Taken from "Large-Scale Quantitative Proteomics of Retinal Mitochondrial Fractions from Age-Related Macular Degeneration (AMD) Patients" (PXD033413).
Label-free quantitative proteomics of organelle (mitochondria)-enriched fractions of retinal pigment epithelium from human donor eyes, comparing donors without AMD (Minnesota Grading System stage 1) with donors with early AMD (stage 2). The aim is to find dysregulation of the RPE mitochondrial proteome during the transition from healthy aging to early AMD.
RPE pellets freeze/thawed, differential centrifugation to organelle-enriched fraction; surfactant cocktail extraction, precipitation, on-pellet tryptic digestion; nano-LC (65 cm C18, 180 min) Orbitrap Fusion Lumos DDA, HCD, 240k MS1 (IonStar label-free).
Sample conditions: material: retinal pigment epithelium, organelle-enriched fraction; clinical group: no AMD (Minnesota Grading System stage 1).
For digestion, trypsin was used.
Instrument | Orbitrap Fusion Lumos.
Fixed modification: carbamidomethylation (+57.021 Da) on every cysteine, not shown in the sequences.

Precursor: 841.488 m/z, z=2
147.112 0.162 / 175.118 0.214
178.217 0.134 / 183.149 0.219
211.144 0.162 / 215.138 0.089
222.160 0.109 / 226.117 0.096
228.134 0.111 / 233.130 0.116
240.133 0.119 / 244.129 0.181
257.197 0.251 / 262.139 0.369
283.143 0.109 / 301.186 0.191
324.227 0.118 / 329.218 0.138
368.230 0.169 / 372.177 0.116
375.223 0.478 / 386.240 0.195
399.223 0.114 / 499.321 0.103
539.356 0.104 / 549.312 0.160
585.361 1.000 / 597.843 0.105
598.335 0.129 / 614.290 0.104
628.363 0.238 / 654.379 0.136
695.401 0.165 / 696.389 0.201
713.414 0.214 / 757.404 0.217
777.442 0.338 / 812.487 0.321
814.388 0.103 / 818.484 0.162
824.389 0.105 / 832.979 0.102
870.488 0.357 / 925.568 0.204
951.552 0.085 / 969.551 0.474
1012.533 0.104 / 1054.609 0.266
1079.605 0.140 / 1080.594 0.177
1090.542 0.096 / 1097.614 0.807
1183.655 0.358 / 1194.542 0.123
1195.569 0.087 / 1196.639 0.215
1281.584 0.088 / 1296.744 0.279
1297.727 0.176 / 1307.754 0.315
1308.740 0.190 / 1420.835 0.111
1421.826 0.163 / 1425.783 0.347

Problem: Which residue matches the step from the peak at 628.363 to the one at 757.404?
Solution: Between the peaks lies a gap of 129.041, matching glutamate (E), for which the residue mass is 129.043.

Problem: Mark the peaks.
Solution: 147.112 y1 | 183.149 internal PI-28 | 211.144 internal PI | 226.117 internal QP | 228.134 internal VQ | 244.129 y2-18 | 257.197 b2 | 262.139 y2 | 324.227 internal PII | 368.230 b3-18 | 372.177 internal ELE | 375.223 y3 | 386.240 b3 | 499.321 b4 | 549.312 b9(2+) | 585.361 y5 | 597.843 b10(2+) | 628.363 b5 | 654.379 b11(2+) | 695.401 y6-18 | 696.389 y6-17 | 713.414 y6 | 757.404 b6 | 777.442 y13(2+) | 812.487 y7 | 832.979 precursor-17(2+) | 870.488 b7 | 925.568 y8 | 951.552 b8-18 | 969.551 b8 | 1054.609 y9 | 1079.605 b9-18 | 1080.594 b9-17 | 1097.614 b9 | 1183.655 y10 | 1296.744 y11 | 1307.754 b11 | 1420.835 b12 | 1425.783 y12

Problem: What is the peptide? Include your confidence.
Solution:
* KKELEEIVQPIIS[+27.9949]K: probable

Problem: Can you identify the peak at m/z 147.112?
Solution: m/z 147.112, ion y1, the last residue (K), charge 1+.

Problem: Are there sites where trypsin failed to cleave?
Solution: 2 left uncut: after K1 and K2.

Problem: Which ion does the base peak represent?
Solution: mz=585.361; ion=y5; description=the last 5 residues (PIISK), charge 1+